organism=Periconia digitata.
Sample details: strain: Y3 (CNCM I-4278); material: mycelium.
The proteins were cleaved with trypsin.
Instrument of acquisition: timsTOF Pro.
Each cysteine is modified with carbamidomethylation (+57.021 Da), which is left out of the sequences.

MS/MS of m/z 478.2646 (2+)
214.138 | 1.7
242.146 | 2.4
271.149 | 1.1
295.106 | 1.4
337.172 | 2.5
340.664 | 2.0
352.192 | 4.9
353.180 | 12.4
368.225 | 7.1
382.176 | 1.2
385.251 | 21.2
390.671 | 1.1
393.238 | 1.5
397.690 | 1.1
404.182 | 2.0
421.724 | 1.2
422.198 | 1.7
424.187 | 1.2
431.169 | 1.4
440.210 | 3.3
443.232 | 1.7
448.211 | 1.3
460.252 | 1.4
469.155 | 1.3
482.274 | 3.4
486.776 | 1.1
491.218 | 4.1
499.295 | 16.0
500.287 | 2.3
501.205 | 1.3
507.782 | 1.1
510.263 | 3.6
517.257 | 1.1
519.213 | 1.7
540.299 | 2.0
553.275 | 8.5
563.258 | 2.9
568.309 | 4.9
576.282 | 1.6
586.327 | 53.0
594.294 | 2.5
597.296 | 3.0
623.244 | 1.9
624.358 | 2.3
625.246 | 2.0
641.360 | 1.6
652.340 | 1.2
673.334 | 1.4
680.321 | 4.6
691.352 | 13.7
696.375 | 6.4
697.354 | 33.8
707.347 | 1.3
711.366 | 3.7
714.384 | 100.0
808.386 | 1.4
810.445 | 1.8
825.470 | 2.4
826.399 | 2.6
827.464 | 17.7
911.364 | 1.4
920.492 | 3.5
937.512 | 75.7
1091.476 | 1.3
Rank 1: QLQSNPLR [firm]
Mods: none; Molecular formula: C40H70N14O13; Monoisotopic mass: 954.5247 Da; Share of listed intensity explained: 63%; Backbone bonds with an ion: 5 of 7; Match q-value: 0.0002; Order taken from the database: P6-R8
Peak labels: 385.251 (y3+); 499.295 (y4+); 586.327 (y5+); 714.384 (y6+); 827.464 (y7+); 242.146 (b2+); 368.225 (y3-NH3+); 482.274 (y4-NH3+); 568.309 (y5-H2O+); 696.375 (y6-H2O+); 697.354 (y6-NH3+); 810.445 (y7-NH3+); 352.192 (b3-H2O+); 353.180 (b3-NH3+); 440.210 (b4-NH3+); 553.275 (b5-H2O+)